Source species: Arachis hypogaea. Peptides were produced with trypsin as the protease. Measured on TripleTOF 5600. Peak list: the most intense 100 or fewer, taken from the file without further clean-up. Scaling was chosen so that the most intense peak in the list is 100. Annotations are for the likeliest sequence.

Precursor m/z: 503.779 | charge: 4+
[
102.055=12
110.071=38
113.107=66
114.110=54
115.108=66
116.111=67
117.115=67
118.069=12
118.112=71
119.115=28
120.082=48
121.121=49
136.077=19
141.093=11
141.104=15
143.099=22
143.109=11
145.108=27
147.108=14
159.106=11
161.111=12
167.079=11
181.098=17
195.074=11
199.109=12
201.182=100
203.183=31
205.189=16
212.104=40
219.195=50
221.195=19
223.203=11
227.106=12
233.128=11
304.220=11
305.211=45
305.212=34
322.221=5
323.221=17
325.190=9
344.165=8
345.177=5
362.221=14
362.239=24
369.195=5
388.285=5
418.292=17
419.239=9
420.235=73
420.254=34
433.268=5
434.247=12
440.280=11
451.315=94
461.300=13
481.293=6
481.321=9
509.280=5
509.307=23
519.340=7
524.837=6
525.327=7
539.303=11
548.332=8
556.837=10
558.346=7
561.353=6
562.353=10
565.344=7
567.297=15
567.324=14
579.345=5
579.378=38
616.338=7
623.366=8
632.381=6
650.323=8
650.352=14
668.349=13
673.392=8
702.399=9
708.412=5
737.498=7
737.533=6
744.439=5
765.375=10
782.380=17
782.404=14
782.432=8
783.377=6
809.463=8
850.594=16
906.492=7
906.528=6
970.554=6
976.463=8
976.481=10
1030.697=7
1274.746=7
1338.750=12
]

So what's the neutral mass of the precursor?
In daltons, 2011.087, from (m/z − 1.00728) × 4.

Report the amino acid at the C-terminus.
Lysine, symbol K.

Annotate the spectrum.
ion	m/z
imm(E)	102.055
tag reporter	113.107
tag reporter	114.110
tag reporter	115.108
tag reporter	116.111
tag reporter	117.115
tag reporter	118.112
tag reporter	119.115
tag reporter	121.121
whole tag	305.211
b(1)+	420.235
y(1)+	451.315
a(2)+	539.303
y(2)-NH3+	562.353
b(2)+	567.297
y(7)++	567.324
y(2)+	579.378
b(3)-H2O+	650.352
b(3)+	668.349
y(3)+	708.412
b(4)-NH3+	765.375
b(4)+	782.404
y(4)+	809.463
y(5)+	906.528
b(6)-NH3+	976.463

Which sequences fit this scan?
[+304.2054]-DFTNPNLPTEQK[+304.2054] - 99%